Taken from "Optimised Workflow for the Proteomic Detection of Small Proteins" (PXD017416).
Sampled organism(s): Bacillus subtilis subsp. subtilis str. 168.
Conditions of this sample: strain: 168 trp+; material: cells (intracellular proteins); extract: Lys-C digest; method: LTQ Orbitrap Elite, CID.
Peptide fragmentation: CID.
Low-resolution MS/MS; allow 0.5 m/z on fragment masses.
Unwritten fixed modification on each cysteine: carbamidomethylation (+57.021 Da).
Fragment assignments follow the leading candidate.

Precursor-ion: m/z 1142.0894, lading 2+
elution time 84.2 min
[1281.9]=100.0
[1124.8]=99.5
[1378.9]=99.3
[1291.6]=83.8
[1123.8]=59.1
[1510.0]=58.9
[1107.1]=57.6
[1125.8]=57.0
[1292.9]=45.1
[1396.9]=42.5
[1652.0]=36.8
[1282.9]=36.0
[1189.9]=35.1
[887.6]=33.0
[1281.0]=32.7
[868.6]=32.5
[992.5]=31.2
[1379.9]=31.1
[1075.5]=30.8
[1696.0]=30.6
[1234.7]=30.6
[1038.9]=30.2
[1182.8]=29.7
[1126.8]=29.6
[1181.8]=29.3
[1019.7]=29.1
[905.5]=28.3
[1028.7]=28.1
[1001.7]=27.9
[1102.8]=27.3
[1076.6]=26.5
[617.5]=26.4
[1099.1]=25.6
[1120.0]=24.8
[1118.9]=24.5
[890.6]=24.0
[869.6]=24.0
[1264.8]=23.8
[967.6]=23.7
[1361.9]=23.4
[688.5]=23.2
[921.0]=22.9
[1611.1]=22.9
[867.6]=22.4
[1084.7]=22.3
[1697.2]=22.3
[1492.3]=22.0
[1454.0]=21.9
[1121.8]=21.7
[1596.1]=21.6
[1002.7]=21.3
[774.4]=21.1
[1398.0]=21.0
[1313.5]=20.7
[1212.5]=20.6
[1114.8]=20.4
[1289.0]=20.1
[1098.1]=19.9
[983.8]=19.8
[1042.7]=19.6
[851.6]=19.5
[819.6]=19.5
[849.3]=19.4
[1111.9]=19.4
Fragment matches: 617.5 = y5; 688.5 = y6 +A; 819.6 = y7 +M; 890.6 = y8 +A; 1019.7 = y9 +E; 1234.7 = y11 +NT; 1291.6 = y12 +G; 1378.9 = y13 +S; 1510.0 = y14 +M; 1611.1 = y15 +T; 774.4 = b7; 905.5 = b8 +M; 992.5 = b9 +S; 1264.8 = b12 +GNT; 1001.7 = y9-H2O; 887.6 = b8-H2O; 1002.7 = y9-H2O isotope; 1379.9 = y13 isotope
Candidate: ILLVYATMSGNTEAMADLIEK
P(correct): 90%
Monoisotopic mass: 2282.1538 Da
Intensity explained: 31%
Backbone bonds with an ion: 10 of 20
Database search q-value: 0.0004
Protein's organism: Bacillus subtilis
Residues the ladder does not order: I1-A6, N11-T12, D17-K21